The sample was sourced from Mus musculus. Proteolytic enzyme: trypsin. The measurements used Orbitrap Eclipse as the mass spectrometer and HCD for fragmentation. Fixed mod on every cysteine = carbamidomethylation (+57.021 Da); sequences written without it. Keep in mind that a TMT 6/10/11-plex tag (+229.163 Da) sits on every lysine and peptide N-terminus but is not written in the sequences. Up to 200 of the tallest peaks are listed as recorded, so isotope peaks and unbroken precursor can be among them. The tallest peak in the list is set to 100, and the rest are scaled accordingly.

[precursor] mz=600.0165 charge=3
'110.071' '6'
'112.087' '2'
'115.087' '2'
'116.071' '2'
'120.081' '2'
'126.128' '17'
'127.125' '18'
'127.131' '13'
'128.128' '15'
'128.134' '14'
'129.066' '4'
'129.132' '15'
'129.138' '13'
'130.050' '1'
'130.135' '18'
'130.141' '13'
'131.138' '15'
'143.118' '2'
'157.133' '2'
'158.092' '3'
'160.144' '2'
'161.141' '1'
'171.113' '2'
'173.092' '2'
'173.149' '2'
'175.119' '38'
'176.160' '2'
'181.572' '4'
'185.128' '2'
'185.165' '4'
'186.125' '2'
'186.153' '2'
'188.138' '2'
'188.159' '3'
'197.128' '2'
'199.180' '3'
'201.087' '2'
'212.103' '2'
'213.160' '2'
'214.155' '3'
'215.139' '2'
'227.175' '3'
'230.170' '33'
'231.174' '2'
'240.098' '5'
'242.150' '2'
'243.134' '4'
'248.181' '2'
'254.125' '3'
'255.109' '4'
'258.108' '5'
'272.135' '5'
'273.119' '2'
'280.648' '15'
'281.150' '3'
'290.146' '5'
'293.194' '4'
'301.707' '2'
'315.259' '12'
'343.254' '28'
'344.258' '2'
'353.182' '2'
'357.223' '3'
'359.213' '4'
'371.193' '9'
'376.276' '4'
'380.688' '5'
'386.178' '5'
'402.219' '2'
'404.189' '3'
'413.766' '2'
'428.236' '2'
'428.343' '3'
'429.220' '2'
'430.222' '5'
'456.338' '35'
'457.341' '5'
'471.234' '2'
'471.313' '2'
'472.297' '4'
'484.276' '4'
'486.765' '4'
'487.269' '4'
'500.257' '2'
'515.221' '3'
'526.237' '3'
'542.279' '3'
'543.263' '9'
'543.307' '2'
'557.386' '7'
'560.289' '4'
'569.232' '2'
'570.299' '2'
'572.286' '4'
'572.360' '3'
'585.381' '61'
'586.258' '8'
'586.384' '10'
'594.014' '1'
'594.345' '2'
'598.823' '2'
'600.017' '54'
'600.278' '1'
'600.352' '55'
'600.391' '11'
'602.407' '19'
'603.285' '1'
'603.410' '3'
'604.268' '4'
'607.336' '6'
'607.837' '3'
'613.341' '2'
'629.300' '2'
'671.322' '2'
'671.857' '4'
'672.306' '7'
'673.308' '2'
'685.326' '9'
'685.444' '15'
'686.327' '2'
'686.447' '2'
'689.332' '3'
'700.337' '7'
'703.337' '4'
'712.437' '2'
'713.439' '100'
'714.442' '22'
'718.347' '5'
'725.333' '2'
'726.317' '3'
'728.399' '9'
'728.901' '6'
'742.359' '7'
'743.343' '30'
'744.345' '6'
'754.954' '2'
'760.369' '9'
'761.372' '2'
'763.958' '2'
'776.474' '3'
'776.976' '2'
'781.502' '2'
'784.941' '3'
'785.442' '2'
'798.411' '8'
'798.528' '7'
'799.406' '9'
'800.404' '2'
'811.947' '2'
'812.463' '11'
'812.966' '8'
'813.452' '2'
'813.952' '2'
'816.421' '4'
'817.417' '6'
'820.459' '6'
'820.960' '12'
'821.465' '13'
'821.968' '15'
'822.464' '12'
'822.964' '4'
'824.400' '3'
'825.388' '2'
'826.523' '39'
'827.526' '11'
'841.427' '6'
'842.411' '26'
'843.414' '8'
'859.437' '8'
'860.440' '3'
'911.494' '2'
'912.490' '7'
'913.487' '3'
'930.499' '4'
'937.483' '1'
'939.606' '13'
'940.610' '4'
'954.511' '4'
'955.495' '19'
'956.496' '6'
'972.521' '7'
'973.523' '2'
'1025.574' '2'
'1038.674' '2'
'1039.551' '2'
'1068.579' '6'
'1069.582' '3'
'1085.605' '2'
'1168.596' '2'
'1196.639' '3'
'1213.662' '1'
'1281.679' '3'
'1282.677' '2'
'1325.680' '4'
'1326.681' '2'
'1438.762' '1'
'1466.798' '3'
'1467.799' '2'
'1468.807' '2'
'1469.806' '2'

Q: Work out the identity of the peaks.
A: y1 = 175.12; y2 = 290.15; y4 = 560.29; y4++ = 280.65; y5 = 689.33; y6 = 760.37; y6++ = 380.69; y7 = 859.44; y7++ = 430.22; y8 = 972.52; y8++ = 486.77; y9 = 1085.61; y9++ = 543.31; y10 = 1213.66; y10++ = 607.34; y11++ = 671.86; y12++ = 728.40; b1 = 343.25; b2 = 456.34; b3 = 585.38; b4 = 713.44; b5 = 826.52; b6 = 939.61; b7 = 1038.67; b11++ = 754.95; b12++ = 812.46; y1-NH3 = 158.09; y2-H2O = 272.14; y2-NH3 = 273.12; y3-H2O = 428.24; y3-NH3 = 429.22; y4-H2O = 542.28; y4-NH3 = 543.26; y5-H2O = 671.32; y5-NH3 = 672.31; y6-H2O = 742.36; y6-NH3 = 743.34; y7-H2O = 841.43; y7-NH3 = 842.41; y8-H2O = 954.51; y8-NH3 = 955.50; y9-NH3 = 1068.58; y10-NH3 = 1196.64; y11-NH3 = 1325.68; y12-NH3 = 1438.76; a1 = 315.26; a2 = 428.34; a3 = 557.39; a4 = 685.44; a5 = 798.53; p-H2O+++ = 594.01; p-NH3+++ = 594.35; p+++ = 600.02; VA-CO internal = 143.12; VA internal = 171.11; AE-CO internal = 173.09; LV-CO internal = 185.17; IL-CO internal = 199.18; AE internal = 201.09; LV internal = 213.16; QI-CO internal = 214.16; LE-CO internal = 215.14; IL internal = 227.18; EQ-H2O internal = 240.10; QI internal = 242.15; LE internal = 243.13; EQ internal = 258.11; LEQ-H2O internal = 353.18; LEQ internal = 371.19; NRD internal = 386.18; AENR internal = 471.23; LEQI internal = 484.28; ENRD internal = 515.22; immonium R-NH3 = 112.09; whole tag = 230.17; tag reporter = 126.13; tag reporter = 127.13; tag reporter = 127.13; tag reporter = 128.13; tag reporter = 128.13; tag reporter = 129.13; tag reporter = 129.14; tag reporter = 130.14; tag reporter = 130.14; tag reporter = 131.14; whole tag isotope = 231.17; y4++ isotope = 281.15; b1 isotope = 344.26; b2 isotope = 457.34; y8++ isotope = 487.27; b3 isotope = 586.38; p+++ isotope = 600.35; y10++ isotope = 607.84; y5-NH3 isotope = 673.31; a4 isotope = 686.45; b4 isotope = 714.44; y12++ isotope = 728.90; y6-NH3 isotope = 744.35; y6 isotope = 761.37; b12++ isotope = 812.97; b5 isotope = 827.53; y7-NH3 isotope = 843.41; y7 isotope = 860.44; b6 isotope = 940.61; y8-NH3 isotope = 956.50; y8 isotope = 973.52; y9-NH3 isotope = 1069.58; y11-NH3 isotope = 1326.68

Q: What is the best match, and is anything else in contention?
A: LLEQILVAENRDR
Match probability: 0.99

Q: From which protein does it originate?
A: NAD(+) hydrolase SARM1 (Sarm1, Q6PDS3), residues 147 to 159.

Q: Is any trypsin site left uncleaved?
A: 1 left uncut: after R11.

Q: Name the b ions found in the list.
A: b1, b2, b3, b4, b5, b6, b7, b11 and b12.

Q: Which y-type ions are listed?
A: y1, y2, y4, y5, y6, y7, y8, y9, y10, y11 and y12.